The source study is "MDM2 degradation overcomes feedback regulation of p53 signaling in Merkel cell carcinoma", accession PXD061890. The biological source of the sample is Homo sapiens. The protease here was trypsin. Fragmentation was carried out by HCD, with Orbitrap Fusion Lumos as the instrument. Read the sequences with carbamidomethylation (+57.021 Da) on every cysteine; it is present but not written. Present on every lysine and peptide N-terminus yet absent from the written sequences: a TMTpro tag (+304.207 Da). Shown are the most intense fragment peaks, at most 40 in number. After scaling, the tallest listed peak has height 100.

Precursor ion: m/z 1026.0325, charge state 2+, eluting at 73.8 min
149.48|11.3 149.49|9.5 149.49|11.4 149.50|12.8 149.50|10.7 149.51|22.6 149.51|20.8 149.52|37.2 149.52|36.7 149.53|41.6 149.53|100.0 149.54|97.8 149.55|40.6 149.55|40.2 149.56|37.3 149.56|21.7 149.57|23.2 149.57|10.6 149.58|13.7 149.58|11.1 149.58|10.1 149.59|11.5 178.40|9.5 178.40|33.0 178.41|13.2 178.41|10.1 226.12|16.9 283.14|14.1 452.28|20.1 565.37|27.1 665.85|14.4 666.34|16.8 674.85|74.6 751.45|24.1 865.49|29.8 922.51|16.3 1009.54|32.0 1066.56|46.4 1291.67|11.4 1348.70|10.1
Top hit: FLWNGSGPQGLATAAADA (near certain)
Modifications: only the fixed ones
Precursor error: +2.9 ppm
Explained intensity: 22%
Protein match: ETS translocation variant 3 (ETV3, P41162)
Position in protein: 495-512
Fragment matches:
149.48|11.3 [?] 149.49|9.5 [?] 149.49|11.4 [?] 149.50|12.8 [?] 149.50|10.7 [?] 149.51|22.6 [?] 149.51|20.8 [?] 149.52|37.2 [?] 149.52|36.7 [?] 149.53|41.6 [?] 149.53|100.0 [?] 149.54|97.8 [?] 149.55|40.6 [?] 149.55|40.2 [?] 149.56|37.3 [?] 149.56|21.7 [?] 149.57|23.2 [?] 149.57|10.6 [?] 149.58|13.7 [?] 149.58|11.1 [?] 149.58|10.1 [?] 149.59|11.5 [?] 178.40|9.5 [?] 178.40|33.0 [?] 178.41|13.2 [?] 178.41|10.1 [?] 226.12|16.9 [?] 283.14|14.1 [internal-GPQ] 452.28|20.1 [b1] 565.37|27.1 [b2] 665.85|14.4 [?] 666.34|16.8 [?] 674.85|74.6 [?] 751.45|24.1 [b3] 865.49|29.8 [b4] 922.51|16.3 [b5] 1009.54|32.0 [b6] 1066.56|46.4 [b7] 1291.67|11.4 [b9] 1348.70|10.1 [b10]